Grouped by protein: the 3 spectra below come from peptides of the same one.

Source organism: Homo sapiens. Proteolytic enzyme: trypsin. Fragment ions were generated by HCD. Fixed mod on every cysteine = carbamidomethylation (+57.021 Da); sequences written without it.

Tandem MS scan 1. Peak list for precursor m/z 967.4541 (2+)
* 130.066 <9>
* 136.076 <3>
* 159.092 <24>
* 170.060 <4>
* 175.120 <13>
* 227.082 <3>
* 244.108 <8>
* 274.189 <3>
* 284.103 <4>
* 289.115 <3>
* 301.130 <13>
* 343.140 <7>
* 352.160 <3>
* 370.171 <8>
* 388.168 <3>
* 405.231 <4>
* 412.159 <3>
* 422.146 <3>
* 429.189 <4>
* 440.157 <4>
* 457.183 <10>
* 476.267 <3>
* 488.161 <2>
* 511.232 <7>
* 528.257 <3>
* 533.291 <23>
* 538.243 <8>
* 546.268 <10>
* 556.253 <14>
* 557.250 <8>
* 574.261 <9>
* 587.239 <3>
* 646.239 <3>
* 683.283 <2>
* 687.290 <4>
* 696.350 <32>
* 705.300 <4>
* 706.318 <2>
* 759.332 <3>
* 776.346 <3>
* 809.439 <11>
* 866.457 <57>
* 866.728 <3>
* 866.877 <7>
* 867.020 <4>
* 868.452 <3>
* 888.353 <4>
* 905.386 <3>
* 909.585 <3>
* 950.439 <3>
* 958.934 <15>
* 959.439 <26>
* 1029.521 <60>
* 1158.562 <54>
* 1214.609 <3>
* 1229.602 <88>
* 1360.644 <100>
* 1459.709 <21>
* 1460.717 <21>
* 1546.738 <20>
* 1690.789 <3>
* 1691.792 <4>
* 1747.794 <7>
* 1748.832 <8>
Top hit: WGGSSVMAEYGLYGAMVR
Est. probability: 0.99
Marked peaks:
* 130.066 <9> [?]
* 136.076 <3> [imm Y]
* 159.092 <24> [imm W]
* 170.060 <4> [?]
* 175.120 <13> [y1]
* 227.082 <3> [?]
* 244.108 <8> [b2]
* 274.189 <3> [y2]
* 284.103 <4> [?]
* 289.115 <3> [int(GGSS)]
* 301.130 <13> [b3]
* 343.140 <7> [?]
* 352.160 <3> [?]
* 370.171 <8> [?]
* 388.168 <3> [b4]
* 405.231 <4> [y3]
* 412.159 <3> [?]
* 422.146 <3> [?]
* 429.189 <4> [?]
* 440.157 <4> [?]
* 457.183 <10> [b5-H2O]
* 476.267 <3> [y4]
* 488.161 <2> [?]
* 511.232 <7> [?]
* 528.257 <3> [?]
* 533.291 <23> [y5]
* 538.243 <8> [?]
* 546.268 <10> [a6]
* 556.253 <14> [b6-H2O]
* 557.250 <8> [?]
* 574.261 <9> [b6]
* 587.239 <3> [?]
* 646.239 <3> [?]
* 683.283 <2> [?]
* 687.290 <4> [b7-H2O]
* 696.350 <32> [y6]
* 705.300 <4> [b7]
* 706.318 <2> [?]
* 759.332 <3> [?]
* 776.346 <3> [b8]
* 809.439 <11> [y7]
* 866.457 <57> [y8]
* 866.728 <3> [?]
* 866.877 <7> [?]
* 867.020 <4> [?]
* 868.452 <3> [?]
* 888.353 <4> [?]
* 905.386 <3> [b9]
* 909.585 <3> [?]
* 950.439 <3> [?]
* 958.934 <15> [prec-NH3 2+]
* 959.439 <26> [prec-NH3 2+ isotope]
* 1029.521 <60> [y9]
* 1158.562 <54> [y10]
* 1214.609 <3> [?]
* 1229.602 <88> [y11]
* 1360.644 <100> [y12]
* 1459.709 <21> [y13]
* 1460.717 <21> [y13 isotope]
* 1546.738 <20> [y14]
* 1690.789 <3> [y16]
* 1691.792 <4> [y16 isotope]
* 1747.794 <7> [?]
* 1748.832 <8> [?]

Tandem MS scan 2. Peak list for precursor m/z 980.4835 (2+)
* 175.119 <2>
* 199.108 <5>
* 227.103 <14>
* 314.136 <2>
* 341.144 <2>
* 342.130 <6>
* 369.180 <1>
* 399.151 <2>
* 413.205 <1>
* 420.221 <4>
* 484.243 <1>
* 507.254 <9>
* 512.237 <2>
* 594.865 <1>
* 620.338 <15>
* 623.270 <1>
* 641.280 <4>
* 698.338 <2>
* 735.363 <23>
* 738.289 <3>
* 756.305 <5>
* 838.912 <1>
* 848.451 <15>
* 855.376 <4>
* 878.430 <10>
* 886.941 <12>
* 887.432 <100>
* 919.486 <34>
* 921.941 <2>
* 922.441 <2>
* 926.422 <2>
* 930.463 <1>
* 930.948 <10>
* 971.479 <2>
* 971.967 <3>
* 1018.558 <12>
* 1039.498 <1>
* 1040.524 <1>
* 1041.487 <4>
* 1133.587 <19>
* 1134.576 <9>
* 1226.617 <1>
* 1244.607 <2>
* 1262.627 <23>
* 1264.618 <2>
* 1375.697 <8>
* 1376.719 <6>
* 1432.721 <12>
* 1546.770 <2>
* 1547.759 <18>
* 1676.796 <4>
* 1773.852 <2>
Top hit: VSPEN(deam)GLEDVAIDLSSSAR
Est. probability: 0.99
Marked peaks:
* 175.119 <2> [y1]
* 199.108 <5> [int(PE-CO)]
* 227.103 <14> [int(PE)]
* 314.136 <2> [int(SPE)]
* 341.144 <2> [?]
* 342.130 <6> [int(PEN(deam))]
* 369.180 <1> [?]
* 399.151 <2> [int(PEN(deam)G)]
* 413.205 <1> [b4]
* 420.221 <4> [y4]
* 484.243 <1> [?]
* 507.254 <9> [y5]
* 512.237 <2> [int(PEN(deam)GL)]
* 594.865 <1> [?]
* 620.338 <15> [y6]
* 623.270 <1> [?]
* 641.280 <4> [int(PEN(deam)GLE)]
* 698.338 <2> [b7]
* 735.363 <23> [y7]
* 738.289 <3> [?]
* 756.305 <5> [?]
* 838.912 <1> [y16 2+]
* 848.451 <15> [y8]
* 855.376 <4> [?]
* 878.430 <10> [y17-H2O 2+]
* 886.941 <12> [?]
* 887.432 <100> [y17 2+]
* 919.486 <34> [y9]
* 921.941 <2> [y18-H2O 2+]
* 922.441 <2> [y18-NH3 2+]
* 926.422 <2> [?]
* 930.463 <1> [?]
* 930.948 <10> [y18 2+]
* 971.479 <2> [prec-H2O 2+]
* 971.967 <3> [prec-NH3 2+]
* 1018.558 <12> [y10]
* 1039.498 <1> [?]
* 1040.524 <1> [?]
* 1041.487 <4> [b10]
* 1133.587 <19> [y11]
* 1134.576 <9> [?]
* 1226.617 <1> [?]
* 1244.607 <2> [y12-H2O]
* 1262.627 <23> [y12]
* 1264.618 <2> [?]
* 1375.697 <8> [?]
* 1376.719 <6> [?]
* 1432.721 <12> [y14]
* 1546.770 <2> [?]
* 1547.759 <18> [y15]
* 1676.796 <4> [y16]
* 1773.852 <2> [y17]

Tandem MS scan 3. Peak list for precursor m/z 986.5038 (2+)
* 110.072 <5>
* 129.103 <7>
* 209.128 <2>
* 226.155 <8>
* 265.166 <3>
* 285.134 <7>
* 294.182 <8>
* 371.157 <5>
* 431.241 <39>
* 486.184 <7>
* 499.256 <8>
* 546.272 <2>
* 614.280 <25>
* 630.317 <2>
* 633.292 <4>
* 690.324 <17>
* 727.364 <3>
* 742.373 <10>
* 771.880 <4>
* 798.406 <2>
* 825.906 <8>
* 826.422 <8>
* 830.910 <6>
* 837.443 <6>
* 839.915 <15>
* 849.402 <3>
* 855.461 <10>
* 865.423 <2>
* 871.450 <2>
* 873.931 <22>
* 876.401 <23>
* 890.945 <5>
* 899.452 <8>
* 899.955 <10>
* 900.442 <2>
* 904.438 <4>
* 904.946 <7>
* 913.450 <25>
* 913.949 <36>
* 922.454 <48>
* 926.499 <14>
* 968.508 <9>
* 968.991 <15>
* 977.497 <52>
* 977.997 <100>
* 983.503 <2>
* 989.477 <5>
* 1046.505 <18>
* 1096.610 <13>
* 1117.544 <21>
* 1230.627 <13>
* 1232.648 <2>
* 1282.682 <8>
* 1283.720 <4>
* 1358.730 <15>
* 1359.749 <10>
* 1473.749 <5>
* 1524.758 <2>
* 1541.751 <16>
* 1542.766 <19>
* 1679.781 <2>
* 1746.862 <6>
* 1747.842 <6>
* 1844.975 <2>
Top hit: KPGSEDKLAGLWGSDHFK
Est. probability: 0.99
Marked peaks:
* 110.072 <5> [imm H]
* 129.103 <7> [y1-H2O]
* 209.128 <2> [b2-NH3]
* 226.155 <8> [b2]
* 265.166 <3> [b3-H2O]
* 285.134 <7> [int(HF)]
* 294.182 <8> [y2]
* 371.157 <5> [int(PGSE)]
* 431.241 <39> [y3]
* 486.184 <7> [int(PGSED)]
* 499.256 <8> [b5]
* 546.272 <2> [y4]
* 614.280 <25> [b6]
* 630.317 <2> [?]
* 633.292 <4> [y5]
* 690.324 <17> [y6]
* 727.364 <3> [?]
* 742.373 <10> [b7]
* 771.880 <4> [?]
* 798.406 <2> [?]
* 825.906 <8> [?]
* 826.422 <8> [?]
* 830.910 <6> [b16-H2O 2+]
* 837.443 <6> [b8-H2O]
* 839.915 <15> [b16 2+]
* 849.402 <3> [?]
* 855.461 <10> [b8]
* 865.423 <2> [y16-NH3 2+]
* 871.450 <2> [?]
* 873.931 <22> [y16 2+]
* 876.401 <23> [y7]
* 890.945 <5> [?]
* 899.452 <8> [?]
* 899.955 <10> [?]
* 900.442 <2> [?]
* 904.438 <4> [b17-H2O 2+]
* 904.946 <7> [b17-NH3 2+]
* 913.450 <25> [b17 2+]
* 913.949 <36> [y17-NH3 2+]
* 922.454 <48> [y17 2+]
* 926.499 <14> [b9]
* 968.508 <9> [?]
* 968.991 <15> [?]
* 977.497 <52> [prec-H2O 2+]
* 977.997 <100> [prec-NH3 2+]
* 983.503 <2> [?]
* 989.477 <5> [y8]
* 1046.505 <18> [y9]
* 1096.610 <13> [b11]
* 1117.544 <21> [y10]
* 1230.627 <13> [y11]
* 1232.648 <2> [?]
* 1282.682 <8> [b12]
* 1283.720 <4> [?]
* 1358.730 <15> [y12]
* 1359.749 <10> [?]
* 1473.749 <5> [y13]
* 1524.758 <2> [b15-NH3]
* 1541.751 <16> [b15]
* 1542.766 <19> [b15 isotope]
* 1679.781 <2> [?]
* 1746.862 <6> [y16]
* 1747.842 <6> [?]
* 1844.975 <2> [?]

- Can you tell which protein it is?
  Visual system homeobox 1 (VSX1, Q9NZR4).

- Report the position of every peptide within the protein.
  WGGSSVMAEYGLYGAMVR (226-243), KPGSEDKLAGLWGSDHFK (281-298), VSPENGLEDVAIDLSSSAR (315-333).

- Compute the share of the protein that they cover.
  55 of the 365 residues, or 15%.